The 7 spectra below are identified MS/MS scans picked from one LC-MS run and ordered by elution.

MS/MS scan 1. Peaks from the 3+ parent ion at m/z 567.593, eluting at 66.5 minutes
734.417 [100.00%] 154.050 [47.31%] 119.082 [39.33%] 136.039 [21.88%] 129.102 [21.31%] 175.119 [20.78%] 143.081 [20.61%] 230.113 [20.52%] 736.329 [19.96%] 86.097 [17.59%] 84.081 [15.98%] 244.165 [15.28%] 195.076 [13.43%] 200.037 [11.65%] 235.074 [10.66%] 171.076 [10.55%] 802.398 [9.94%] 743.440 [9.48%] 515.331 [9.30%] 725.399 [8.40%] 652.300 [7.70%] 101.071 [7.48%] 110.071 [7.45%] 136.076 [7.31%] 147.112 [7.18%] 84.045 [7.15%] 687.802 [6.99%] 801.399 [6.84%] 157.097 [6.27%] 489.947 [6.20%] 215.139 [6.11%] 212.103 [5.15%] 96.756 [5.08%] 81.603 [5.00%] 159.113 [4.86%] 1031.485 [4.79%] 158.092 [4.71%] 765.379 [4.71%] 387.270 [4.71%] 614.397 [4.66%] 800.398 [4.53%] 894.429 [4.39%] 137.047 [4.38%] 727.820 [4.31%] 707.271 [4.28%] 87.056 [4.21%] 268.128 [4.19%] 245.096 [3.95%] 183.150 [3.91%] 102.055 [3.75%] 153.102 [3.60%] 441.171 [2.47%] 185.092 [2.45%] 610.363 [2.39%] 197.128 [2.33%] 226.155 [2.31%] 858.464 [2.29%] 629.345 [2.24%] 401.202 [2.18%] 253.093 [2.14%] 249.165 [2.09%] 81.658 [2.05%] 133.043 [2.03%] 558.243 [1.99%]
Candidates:
- TQPGGNDHEIFNSER [near certain, 99%]
Mods: none; Explained intensity: 24%; From protein: Phosphomannomutase (TRIADDRAFT_52968, B3RMY2)
Peak labels: 175.119 y1; 230.113 b2; 736.329 y13^2; 86.097 immonium L/I; 652.300 y5; 101.071 immonium Q; 110.071 immonium H; 84.045 immonium E-H2O; 687.802 y12^2; 212.103 b2-H2O; 1031.485 y8; 158.092 y1-NH3; 765.379 y6; 894.429 y7; 727.820 y13-NH3^2; 87.056 immonium N; 102.055 immonium E; 441.171 int(PGGND)
Likely co-fragmented peptide: SM[+15.9949]PIRKDDEVQIVR, charge 3, m/z 567.97; its peaks: 235.074 b2; 387.270 y3; 515.331 y4; 614.397 y5; 743.440 y6; 858.464 y7

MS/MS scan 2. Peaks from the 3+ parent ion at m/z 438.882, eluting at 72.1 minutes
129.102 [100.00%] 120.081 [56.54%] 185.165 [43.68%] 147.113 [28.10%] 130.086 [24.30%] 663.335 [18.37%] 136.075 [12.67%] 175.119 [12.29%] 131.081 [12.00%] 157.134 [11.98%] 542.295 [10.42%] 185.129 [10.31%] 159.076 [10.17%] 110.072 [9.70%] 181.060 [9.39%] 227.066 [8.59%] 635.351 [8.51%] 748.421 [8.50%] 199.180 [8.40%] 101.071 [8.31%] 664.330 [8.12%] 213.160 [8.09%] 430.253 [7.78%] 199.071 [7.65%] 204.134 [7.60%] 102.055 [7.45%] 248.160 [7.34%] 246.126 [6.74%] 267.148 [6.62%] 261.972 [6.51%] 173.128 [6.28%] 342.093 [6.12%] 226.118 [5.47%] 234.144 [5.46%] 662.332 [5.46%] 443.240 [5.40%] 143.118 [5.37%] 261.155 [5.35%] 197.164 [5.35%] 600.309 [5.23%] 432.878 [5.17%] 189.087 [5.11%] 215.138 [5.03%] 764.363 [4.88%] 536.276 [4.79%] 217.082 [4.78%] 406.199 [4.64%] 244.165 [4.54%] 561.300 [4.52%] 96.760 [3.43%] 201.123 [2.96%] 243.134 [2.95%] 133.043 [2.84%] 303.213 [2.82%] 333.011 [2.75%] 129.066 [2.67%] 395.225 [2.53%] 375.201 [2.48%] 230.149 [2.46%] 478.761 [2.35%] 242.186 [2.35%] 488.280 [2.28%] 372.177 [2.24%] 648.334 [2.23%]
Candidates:
- QDDANTKFFTK [near certain, 99%]
Mods: none; Explained intensity: 44%; From protein: Histidine kinase/HSP90-like ATPase domain-containing protein (TRIADDRAFT_64388, B3SC78)
Peak labels: 129.102 y1-H2O; 120.081 immonium F; 147.113 y1; 130.086 y1-NH3; 542.295 y4; 227.066 b2-NH3; 101.071 a1; 248.160 y2; 342.093 b3-NH3; 443.240 y7^2; 432.878 precursor-H2O^3; 536.276 y9^2; 395.225 y3; 230.149 y2-H2O; 478.761 y8^2

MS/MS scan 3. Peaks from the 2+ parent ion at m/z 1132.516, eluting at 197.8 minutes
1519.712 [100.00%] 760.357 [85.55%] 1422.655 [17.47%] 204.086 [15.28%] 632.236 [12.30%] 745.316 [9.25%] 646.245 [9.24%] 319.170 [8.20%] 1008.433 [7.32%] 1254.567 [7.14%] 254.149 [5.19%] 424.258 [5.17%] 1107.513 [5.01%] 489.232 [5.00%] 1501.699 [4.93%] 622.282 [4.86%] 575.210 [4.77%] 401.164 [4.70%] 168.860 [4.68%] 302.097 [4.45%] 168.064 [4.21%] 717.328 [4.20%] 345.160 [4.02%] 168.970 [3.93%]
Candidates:
- AVADDC[+57.0215]LPPAFVNSNASSESGR [very likely, 90%]
Mods: carbamidomethylation on C6; Explained intensity: 79%; From protein: MI domain-containing protein (TRIADDRAFT_64126, B3S3I2)
Peak labels: 1519.712 y15; 760.357 y15^2; 1422.655 y14; 632.236 b6; 745.316 b7; 319.170 y3; 1008.433 y10; 1254.567 y12; 1501.699 y15-H2O; 622.282 y6; 401.164 int(VADD); 302.097 int(ADD)

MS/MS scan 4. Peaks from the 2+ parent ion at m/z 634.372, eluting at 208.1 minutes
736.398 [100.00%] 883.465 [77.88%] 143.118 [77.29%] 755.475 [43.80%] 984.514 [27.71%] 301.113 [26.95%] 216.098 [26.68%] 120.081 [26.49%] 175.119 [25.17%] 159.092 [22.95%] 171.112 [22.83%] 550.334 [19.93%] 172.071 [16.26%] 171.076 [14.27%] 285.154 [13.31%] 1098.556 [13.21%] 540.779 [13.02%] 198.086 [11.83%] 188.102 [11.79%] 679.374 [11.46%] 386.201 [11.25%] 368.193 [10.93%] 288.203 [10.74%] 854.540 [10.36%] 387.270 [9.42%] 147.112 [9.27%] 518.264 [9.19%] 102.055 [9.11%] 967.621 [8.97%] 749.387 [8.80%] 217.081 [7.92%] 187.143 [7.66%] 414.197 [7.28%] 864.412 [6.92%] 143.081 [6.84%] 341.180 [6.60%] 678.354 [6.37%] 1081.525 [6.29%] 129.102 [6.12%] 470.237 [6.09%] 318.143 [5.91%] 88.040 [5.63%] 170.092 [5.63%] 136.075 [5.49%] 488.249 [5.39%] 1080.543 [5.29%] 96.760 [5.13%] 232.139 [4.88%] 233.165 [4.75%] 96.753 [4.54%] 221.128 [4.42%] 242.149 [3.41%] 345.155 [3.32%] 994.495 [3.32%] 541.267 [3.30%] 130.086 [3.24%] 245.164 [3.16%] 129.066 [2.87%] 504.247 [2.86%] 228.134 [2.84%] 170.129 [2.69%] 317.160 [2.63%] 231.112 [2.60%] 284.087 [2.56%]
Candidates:
- NGEIVPVAITVR [very likely, 90%]
Mods: none; Explained intensity: 17%; From protein: UMP-CMP kinase (TRIADDRAFT_24660, B3RTI6)
Peak labels: 755.475 y7; 301.113 b3; 175.119 y1; 172.071 b2; 854.540 y8; 102.055 immonium E; 967.621 y9; 414.197 b4; 284.087 b3-NH3
Likely co-fragmented peptide: GLNTFGEYVIR, charge 2, m/z 634.83; its peaks: 171.112 b2; 285.154 b3; 288.203 y2; 386.201 b4; 387.270 y3; 550.334 y4; 679.374 y5; 736.398 y6; 883.465 y7; 984.514 y8; 1098.556 y9

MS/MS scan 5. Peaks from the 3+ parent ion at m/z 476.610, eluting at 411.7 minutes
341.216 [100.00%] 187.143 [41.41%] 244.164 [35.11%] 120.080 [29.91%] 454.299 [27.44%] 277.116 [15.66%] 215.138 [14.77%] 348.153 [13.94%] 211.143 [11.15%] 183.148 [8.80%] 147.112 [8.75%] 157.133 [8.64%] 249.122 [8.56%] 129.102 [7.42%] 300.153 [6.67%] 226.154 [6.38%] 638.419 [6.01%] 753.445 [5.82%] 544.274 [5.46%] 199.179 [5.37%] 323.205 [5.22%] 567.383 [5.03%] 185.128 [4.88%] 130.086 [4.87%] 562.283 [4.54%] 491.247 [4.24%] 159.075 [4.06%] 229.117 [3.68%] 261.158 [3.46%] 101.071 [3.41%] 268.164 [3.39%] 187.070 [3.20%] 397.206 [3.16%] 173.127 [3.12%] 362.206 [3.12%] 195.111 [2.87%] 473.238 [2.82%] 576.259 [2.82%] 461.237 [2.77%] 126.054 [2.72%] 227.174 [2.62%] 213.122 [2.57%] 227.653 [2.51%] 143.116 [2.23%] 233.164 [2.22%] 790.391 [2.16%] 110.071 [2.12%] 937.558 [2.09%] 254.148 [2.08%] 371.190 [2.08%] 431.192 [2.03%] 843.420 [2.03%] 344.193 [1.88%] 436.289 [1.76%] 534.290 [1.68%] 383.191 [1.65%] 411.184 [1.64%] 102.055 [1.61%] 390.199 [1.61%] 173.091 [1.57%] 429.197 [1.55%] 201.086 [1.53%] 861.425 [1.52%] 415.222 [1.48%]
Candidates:
- TLFEALDAILPPK [near certain, 99%]
Mods: none; Explained intensity: 93%
Peak labels: 341.216 y3; 187.143 a2; 244.164 y2; 120.080 immonium F; 454.299 y4; 277.116 int(FE); 215.138 b2; 348.153 int(FEA); 211.143 int(LP); 183.148 int(LP-CO); 147.112 y1; 157.133 int(AL-CO); 249.122 int(FE-CO); 129.102 y1-H2O; 300.153 int(ALD); 226.154 y2-H2O; 638.419 y6; 753.445 y7; 544.274 b5-H2O; 199.179 int(IL-CO); 323.205 y3-H2O; 567.383 y5; 185.128 int(AL); 130.086 y1-NH3; 562.283 b5; 491.247 b4; 159.075 int(DA-CO); 229.117 int(LD); 261.158 int(LF); 187.070 int(DA); 362.206 b3; 195.111 int(PP); 473.238 b4-H2O; 461.237 int(LFEA); 227.174 int(IL); 227.653 y4^2; 233.164 int(LF-CO); 790.391 b7; 937.558 y9; 371.190 int(ALDA); 843.420 b8-H2O; 344.193 b3-H2O; 436.289 y4-H2O; 534.290 a5; 102.055 immonium E; 390.199 int(LFE); 173.091 int(EA-CO); 429.197 int(EALD); 201.086 int(EA); 861.425 b8

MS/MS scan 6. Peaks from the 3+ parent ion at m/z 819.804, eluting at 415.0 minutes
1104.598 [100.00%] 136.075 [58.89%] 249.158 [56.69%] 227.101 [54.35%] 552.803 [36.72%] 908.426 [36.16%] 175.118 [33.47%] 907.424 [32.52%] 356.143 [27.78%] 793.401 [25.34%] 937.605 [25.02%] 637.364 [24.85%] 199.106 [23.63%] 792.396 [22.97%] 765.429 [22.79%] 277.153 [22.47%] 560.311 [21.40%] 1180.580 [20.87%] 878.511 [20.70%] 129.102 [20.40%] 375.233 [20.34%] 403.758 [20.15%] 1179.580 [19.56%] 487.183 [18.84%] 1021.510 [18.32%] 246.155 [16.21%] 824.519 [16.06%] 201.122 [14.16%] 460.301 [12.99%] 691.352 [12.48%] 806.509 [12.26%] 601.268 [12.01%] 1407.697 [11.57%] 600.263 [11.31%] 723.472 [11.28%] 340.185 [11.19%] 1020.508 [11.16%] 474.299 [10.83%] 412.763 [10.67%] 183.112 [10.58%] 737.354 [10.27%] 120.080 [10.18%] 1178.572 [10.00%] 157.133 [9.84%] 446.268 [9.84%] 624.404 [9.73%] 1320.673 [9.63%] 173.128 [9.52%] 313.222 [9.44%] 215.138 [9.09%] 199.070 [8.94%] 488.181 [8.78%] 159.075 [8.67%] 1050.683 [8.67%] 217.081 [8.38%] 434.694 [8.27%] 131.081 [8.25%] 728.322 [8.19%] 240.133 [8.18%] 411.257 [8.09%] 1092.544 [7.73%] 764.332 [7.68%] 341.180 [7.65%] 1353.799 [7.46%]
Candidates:
- KLAPTLVTLLSSEPEIQYVSLR [near certain, 99%]
Mods: none; Explained intensity: 56%; From protein: AP complex subunit beta (TRIADDRAFT_57237, B3RYW3)
Peak labels: 1104.598 y9; 136.075 immonium Y; 227.101 int(EP); 552.803 y9^2; 175.118 y1; 356.143 int(EPE); 937.605 b9; 637.364 y5; 199.106 int(PT); 878.511 y7; 375.233 y3; 403.758 b8-H2O^2; 824.519 b8; 201.122 int(VT); 460.301 b9-H2O^2; 806.509 b8-H2O; 1407.697 y12; 723.472 b7; 340.185 int(PEI); 474.299 y4; 412.763 b8^2; 183.112 int(VT-H2O); 624.404 b6; 1320.673 y11; 173.128 int(VT-CO); 313.222 b3; 215.138 int(TL); 199.070 int(SE-H2O); 1050.683 b10; 217.081 int(SE); 411.257 int(PTLV); 1353.799 b13
Likely co-fragmented peptide: IYPEEMIQTGISAIDTMNSIAR, charge 3, m/z 818.41; its peaks: 246.155 y2; 277.153 b2; 446.268 y4; 560.311 y5; 691.352 y6; 792.396 y7; 907.424 y8; 1020.508 y9; 1178.572 y11

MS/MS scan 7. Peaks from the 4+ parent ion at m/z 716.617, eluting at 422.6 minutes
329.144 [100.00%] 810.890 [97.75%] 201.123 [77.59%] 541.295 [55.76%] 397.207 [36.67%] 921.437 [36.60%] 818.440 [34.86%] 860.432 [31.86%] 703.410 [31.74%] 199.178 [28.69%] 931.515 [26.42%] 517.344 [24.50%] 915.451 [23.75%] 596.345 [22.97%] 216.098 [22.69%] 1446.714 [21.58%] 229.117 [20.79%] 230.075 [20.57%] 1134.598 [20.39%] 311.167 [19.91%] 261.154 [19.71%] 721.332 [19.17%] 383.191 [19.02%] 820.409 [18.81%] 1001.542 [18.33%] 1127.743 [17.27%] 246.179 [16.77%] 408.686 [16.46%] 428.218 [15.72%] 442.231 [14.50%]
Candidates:
- VNDVILGGTFQVGEWDTTLDADITKR [very likely, 90%]
Mods: none; Explained intensity: 64%; From protein: FAD dependent oxidoreductase domain-containing protein (TRIADDRAFT_64116, B3S2T6)
Peak labels: 329.144 b3; 810.890 y14^2; 201.123 int(LD-CO); 541.295 b5; 818.440 y7; 860.432 y15^2; 703.410 y6; 931.515 y8; 517.344 y4; 915.451 y16-H2O^2; 216.098 int(GGT); 229.117 int(LD); 230.075 int(ND); 428.218 b4; 442.231 int(NDVI)

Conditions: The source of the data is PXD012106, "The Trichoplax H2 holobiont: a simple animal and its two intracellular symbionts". The sample was sourced from Trichoplax sp. H2. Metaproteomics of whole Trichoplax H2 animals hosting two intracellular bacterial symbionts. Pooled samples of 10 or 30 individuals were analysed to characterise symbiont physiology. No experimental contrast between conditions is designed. Recorded for this sample: material: whole animals. The digestion used trypsin. Instrument and fragmentation method: Q Exactive, HCD.